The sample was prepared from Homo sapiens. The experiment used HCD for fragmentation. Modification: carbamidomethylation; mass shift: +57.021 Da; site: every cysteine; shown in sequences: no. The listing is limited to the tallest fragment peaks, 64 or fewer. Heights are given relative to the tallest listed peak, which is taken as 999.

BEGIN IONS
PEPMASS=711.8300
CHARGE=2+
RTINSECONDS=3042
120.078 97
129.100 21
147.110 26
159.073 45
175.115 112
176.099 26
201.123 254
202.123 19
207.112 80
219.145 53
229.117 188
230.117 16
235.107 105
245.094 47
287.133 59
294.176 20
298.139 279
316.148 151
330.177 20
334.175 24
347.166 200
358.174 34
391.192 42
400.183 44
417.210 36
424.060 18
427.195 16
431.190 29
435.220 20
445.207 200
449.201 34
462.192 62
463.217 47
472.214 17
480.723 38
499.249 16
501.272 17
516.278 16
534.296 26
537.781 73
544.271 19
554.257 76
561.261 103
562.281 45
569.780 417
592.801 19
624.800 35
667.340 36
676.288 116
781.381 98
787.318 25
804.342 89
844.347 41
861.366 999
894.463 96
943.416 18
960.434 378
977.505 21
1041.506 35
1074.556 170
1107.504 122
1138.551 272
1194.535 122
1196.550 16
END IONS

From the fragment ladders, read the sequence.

The 2+ precursor at m/z 711.8300 corresponds to a neutral mass of 1421.645 Da.

y ions read from the C-terminal end; the starting point is water plus a proton (19.018):
y(n) 347.166: +328.148 = a stretch of undetermined residues
y(n) 462.192: +115.026 = D
y(n) 561.261: +99.069 = V
y(n) 676.288: +115.027 = D
y(n) 804.342: +128.054 = Q
y(n) 861.366: +57.024 = G
y(n) 960.434: +99.068 = V
y(n) 1107.504: +147.070 = F
y(n) 1194.535: +87.031 = S
Between the last y ion and the whole peptide (MH+): 228.12 = a gap (could be D + L/I, or E + V, in either order)

b series | from N-terminus | start H+ (1.007):
b2 229.117: +228.110 = a gap (could be D + L/I, or E + V, or M + P, in either order)
b3 316.148: +87.031 = S
b4 463.217: +147.069 = F
b5 562.281: +99.064 = V

That gives [228.110 Da]SFVGQDVD[328.148 Da]; these steps do not settle the rest.

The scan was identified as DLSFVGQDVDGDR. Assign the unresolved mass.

228.110: DL, 228.111 by calculation
328.148: GDR, 328.150 by calculation
The peptide's calculated mass is 1421.642 Da.

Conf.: high
Peak identities:
120.08	imm. F
201.12	a2
207.11	internal SF-CO
229.12	b2
235.11	internal SF
298.14	b3-H2O
316.15	b3
334.18	internal SFV
347.17	y3
400.18	internal VGQD
431.19	y8++
435.22	a4
445.21	b4-H2O
462.19	y4
463.22	b4
480.72	y9++
544.27	b5-H2O
554.26	y10++
561.26	y5
562.28	b5
676.29	y6
787.32	y7-NH3
804.34	y7
844.35	y8-NH3
861.37	y8
943.42	y9-NH3
960.43	y9
1107.50	y10
1194.54	y11